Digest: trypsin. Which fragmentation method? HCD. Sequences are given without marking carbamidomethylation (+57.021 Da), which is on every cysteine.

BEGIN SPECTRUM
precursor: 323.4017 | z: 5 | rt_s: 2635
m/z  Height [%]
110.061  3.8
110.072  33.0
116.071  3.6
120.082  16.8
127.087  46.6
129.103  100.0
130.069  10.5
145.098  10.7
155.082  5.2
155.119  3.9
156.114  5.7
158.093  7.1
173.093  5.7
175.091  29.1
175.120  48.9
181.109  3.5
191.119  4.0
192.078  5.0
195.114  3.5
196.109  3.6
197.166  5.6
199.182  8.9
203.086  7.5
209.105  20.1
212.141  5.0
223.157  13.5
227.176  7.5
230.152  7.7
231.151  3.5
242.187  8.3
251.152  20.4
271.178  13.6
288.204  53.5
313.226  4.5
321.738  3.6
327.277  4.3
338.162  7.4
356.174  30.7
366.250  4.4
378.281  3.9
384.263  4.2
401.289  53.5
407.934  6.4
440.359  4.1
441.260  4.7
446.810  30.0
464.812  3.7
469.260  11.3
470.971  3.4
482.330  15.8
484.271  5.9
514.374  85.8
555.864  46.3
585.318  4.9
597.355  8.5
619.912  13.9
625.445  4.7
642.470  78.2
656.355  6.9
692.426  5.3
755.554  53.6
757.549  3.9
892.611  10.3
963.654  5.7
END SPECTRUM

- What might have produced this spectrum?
  AMATKFAHLKLLLR
Est. probability: 99%

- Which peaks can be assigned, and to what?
  y1 = 175.12 | y2 = 288.20 | y3 = 401.29 | y4 = 514.37 | y5 = 642.47 | y5++ = 321.74 | y6 = 755.55 | y6++ = 378.28 | y7 = 892.61 | y7++ = 446.81 | y8 = 963.65 | y8++ = 482.33 | y9++ = 555.86 | y10++ = 619.91 | y12+++ = 470.97 | b2 = 203.09 | y1-NH3 = 158.09 | y2-NH3 = 271.18 | y3-NH3 = 384.26 | y5-NH3 = 625.45 | y5-NH3++ = 313.23 | a2 = 175.09 | int. AT-CO = 145.10 | int. AT-H2O = 155.08 | int. AT = 173.09 | int. AH-CO = 181.11 | int. LL-CO = 199.18 | int. AH = 209.11 | int. TK-H2O = 212.14 | int. HL-CO = 223.16 | int. LL = 227.18 | int. TK = 230.15 | int. LK = 242.19 | int. HL = 251.15 | int. FAH = 356.17 | int. FAHL = 469.26 | int. KFAH = 484.27 | imm. H = 110.07 | imm. F = 120.08

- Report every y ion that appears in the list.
  y1, y2, y3, y4, y5, y6, y7, y8, y9, y10 and y12.